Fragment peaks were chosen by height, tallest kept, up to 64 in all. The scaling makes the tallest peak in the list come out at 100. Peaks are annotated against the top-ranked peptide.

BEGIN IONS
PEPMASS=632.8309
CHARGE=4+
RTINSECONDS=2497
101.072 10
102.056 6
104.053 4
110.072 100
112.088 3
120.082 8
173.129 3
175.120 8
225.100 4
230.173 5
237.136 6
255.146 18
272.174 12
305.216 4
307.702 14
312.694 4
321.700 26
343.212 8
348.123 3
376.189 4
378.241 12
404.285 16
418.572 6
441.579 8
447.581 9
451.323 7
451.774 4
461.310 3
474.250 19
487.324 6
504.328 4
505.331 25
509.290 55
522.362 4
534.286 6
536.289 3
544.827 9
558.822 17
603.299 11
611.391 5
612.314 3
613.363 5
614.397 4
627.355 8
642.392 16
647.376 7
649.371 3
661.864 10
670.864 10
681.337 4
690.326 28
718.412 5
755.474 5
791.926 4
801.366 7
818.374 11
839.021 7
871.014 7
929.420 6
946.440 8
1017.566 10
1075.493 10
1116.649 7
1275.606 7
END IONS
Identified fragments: 175.12 -> y1, 272.17 -> y2, 343.21 -> y3, 474.25 -> y4, 603.30 -> y5, 690.33 -> y6, 818.37 -> y7, 946.44 -> y8, 1075.49 -> y9, 1275.61 -> y11, 404.29 -> b1, 505.33 -> b2, 642.39 -> b3, 321.70 -> b3++, 755.47 -> b4, 378.24 -> b4++, 451.77 -> b5++, 1017.57 -> b6, 509.29 -> b6++, 1116.65 -> b7, 558.82 -> b7++, 627.36 -> b8++, 418.57 -> b8+++, 670.86 -> b9++, 447.58 -> b9+++, 791.93 -> b11++, 255.15 -> y2-NH3, 801.37 -> y7-NH3, 929.42 -> y8-NH3, 487.32 -> b2-H2O, 312.69 -> b3-H2O++, 661.86 -> b9-H2O++, 718.41 -> b10-H2O++, 614.40 -> a3, 225.10 -> HS internal, 237.14 -> VH internal, 348.12 -> SEM internal, 376.19 -> LFD internal, 101.07 -> Imm-Q, 102.06 -> Imm-E, 104.05 -> Imm-M, 110.07 -> Imm-H, 112.09 -> Imm-R-NH3, 120.08 -> Imm-F, 305.22 -> intact tag
Interpretation: [+304.2071]-VTHLFDVHSLEQQSEMAPR (prob. 99%)
PTMs: a TMTpro tag on the N-terminus
Molecular formula: C104[13C]7H175N29[15N]2O34S
Explained intensity: 84%
Observed mass: 2527.294 Da

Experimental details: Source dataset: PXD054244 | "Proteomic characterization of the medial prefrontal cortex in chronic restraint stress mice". Species of origin: Mus musculus. Conditions of this sample: material: medial prefrontal cortex. Digestion of the proteins employed trypsin. The instrument in this experiment was Orbitrap Fusion Lumos.